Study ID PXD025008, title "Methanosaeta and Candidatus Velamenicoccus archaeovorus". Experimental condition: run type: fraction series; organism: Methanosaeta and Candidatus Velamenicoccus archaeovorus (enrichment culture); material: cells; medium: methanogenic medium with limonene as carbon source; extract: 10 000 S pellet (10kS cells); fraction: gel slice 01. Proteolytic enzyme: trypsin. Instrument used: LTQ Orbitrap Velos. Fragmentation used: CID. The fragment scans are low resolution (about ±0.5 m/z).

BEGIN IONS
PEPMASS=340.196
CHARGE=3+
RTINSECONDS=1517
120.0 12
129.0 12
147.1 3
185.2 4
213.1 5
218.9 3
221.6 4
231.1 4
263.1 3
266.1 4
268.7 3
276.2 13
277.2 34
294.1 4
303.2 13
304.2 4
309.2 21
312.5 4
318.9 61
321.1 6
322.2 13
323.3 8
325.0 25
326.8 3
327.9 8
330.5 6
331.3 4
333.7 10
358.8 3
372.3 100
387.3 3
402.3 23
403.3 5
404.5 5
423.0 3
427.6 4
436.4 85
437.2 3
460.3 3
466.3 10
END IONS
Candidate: FKPPM(+15.99)VGVK (confident)
Modifications: oxidation on M5
Calculated monoisotopic mass: 1017.5681 Da
Bonds covered: 5 of 8
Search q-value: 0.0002
Precursor neutral mass: 1017.566 Da
What each peak is: imm. F at 120.0, y1-H2O+ at 129.0, y1+ at 147.1, b2+ at 276.2, y3+ at 303.2, b5++ at 309.2, y7++ at 372.3, y4+ at 402.3, y4+ 13C at 403.3, y8++ at 436.4